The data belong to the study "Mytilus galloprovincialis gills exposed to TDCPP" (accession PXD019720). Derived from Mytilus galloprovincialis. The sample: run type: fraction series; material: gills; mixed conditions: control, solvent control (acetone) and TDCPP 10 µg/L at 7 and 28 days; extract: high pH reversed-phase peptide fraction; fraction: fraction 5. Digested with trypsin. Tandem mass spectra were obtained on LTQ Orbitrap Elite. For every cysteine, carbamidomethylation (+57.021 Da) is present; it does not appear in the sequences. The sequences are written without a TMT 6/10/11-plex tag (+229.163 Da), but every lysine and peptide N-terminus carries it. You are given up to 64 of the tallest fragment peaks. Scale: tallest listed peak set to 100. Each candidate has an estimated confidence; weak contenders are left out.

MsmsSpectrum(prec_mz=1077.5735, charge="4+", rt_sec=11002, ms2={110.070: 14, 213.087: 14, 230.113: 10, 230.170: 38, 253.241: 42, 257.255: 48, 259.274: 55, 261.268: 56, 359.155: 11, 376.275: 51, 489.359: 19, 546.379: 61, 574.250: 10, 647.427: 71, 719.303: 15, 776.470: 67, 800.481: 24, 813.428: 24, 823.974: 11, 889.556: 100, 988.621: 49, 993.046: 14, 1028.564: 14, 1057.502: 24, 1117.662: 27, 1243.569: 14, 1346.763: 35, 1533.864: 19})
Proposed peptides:
1. GPVNTDKYLSIHAEAPDFVDM[+15.9949]SVTQEVLETGIK - highly likely
Precursor mass error: -0.1 ppm; Explained intensity: 67%; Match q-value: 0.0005; Protein match: ATP synthase subunit beta (MGAL_10B034457, A0A8B6H7T7); Protein positions: 182-214; Observed mass: 4306.265 Da
Peak labels: 889.56 is y6 | 647.43 is y4 | 776.47 is y5 | 546.38 is y3 | 376.28 is y1 | 988.62 is y7 | 230.17 is intact tag | 1346.76 is y10 | 1117.66 is y8 | 813.43 is b6 | 1533.86 is b10 | 489.36 is y2 | 110.07 is imm H | 213.09 is int. PD | 823.97 is b11 2+ | 359.16 is int. TQE | 230.11 is int. TQ | 574.25 is int. PDFVD